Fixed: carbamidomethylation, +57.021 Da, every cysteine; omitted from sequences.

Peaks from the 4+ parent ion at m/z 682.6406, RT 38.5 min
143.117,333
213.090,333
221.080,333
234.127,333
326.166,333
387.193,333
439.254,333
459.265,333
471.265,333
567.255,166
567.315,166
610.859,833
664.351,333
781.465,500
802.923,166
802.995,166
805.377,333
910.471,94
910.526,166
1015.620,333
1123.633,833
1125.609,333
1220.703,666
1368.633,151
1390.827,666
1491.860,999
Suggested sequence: SLGNVIDPIDVITGIPLQTLHDKLR
Est. probability: 0.60
Alternative assignments: something unlisted, 0.40
Ion assignments: 439.254 = internal IDPI, 471.265 = b5, 567.315 = b6-NH3, 610.859 = y10++, 781.465 = y6, 1220.703 = y10, 1390.827 = y12, 1491.860 = y13

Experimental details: Sample conditions: organism: Schwanniomyces etchellsii; strain: CECT 11406; material: yeast cells. For digestion, trypsin was used. The data come from TripleTOF 6600+.